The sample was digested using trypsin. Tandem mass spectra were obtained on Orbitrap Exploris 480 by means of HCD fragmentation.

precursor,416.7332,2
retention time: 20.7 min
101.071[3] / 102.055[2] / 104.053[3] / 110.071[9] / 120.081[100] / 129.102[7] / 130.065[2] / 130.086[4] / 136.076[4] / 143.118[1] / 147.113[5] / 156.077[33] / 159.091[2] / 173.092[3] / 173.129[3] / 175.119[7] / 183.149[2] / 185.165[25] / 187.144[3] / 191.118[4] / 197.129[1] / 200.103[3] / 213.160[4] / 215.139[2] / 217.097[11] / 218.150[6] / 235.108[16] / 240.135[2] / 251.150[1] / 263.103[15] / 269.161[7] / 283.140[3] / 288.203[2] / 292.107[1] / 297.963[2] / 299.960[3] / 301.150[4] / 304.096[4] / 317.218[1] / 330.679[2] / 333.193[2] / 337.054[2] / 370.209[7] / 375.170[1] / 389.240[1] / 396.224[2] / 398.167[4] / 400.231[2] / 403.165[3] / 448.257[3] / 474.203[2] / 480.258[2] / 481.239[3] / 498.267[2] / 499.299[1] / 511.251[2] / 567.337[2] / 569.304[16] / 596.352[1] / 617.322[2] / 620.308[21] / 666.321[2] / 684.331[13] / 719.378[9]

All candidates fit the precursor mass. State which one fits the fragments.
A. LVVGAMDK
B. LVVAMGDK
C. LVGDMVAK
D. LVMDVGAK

Answer: C, LVGDMVAK.

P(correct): 99%
Identified fragments:
y1 147.113
y2 218.150
y3 317.218
y4 448.257
y6 620.308
y7 719.378
b2 213.160
y1-18 129.102
y1-17 130.086
a2 185.165
imm. M 104.053